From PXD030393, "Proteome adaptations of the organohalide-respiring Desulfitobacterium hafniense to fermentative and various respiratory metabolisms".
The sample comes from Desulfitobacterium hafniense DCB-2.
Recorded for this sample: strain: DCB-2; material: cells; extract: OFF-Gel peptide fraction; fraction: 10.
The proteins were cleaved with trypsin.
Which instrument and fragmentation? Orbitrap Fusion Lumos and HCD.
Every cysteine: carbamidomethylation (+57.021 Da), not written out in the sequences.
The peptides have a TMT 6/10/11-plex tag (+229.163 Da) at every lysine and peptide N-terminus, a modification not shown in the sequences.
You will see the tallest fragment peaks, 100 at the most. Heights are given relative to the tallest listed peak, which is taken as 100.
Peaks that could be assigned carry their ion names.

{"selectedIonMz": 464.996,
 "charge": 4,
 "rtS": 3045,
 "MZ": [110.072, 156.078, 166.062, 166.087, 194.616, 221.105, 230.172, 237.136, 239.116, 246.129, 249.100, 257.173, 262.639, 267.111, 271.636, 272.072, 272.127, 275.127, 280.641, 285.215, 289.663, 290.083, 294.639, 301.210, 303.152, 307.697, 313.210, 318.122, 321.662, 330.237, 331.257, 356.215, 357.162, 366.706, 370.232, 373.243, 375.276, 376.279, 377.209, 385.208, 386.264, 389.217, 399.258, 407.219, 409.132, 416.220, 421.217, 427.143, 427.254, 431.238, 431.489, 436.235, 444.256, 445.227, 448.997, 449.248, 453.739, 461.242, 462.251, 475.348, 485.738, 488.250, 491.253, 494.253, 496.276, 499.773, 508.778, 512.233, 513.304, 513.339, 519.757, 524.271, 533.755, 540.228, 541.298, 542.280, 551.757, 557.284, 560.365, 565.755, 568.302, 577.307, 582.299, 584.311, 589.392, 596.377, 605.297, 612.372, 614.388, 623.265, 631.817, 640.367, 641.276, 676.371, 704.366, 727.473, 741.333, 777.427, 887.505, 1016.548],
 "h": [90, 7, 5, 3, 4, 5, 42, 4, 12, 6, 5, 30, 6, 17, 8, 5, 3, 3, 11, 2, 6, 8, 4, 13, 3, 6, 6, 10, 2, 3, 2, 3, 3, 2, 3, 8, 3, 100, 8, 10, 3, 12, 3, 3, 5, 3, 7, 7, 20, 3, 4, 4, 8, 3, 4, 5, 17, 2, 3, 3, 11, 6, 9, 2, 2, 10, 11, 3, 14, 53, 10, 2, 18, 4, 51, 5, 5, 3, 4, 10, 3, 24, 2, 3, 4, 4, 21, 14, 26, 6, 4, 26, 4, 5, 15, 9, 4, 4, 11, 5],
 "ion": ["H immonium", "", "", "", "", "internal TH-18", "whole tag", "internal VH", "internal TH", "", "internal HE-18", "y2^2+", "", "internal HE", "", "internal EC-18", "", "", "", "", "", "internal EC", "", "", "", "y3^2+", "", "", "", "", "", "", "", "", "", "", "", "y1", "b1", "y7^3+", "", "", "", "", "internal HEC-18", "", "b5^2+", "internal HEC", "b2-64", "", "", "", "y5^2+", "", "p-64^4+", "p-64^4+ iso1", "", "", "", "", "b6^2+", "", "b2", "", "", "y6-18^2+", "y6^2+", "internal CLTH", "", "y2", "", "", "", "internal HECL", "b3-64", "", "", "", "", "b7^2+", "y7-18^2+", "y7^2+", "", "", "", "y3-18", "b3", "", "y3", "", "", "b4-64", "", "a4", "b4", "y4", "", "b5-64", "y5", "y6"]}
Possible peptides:
* M[Oxidation]NNVHECLTHK | 0.99
Chemical formula: C72[13C]8H131N21[15N]2O23S2 | Intensity explained: 70% | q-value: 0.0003 | Protein match: Glycosyl transferase family 2 (Dhaf_4188, B8FTV3) | Location: 141-151 | Measured neutral mass: 1855.955 Da | Cleavage: one end was not made by the enzyme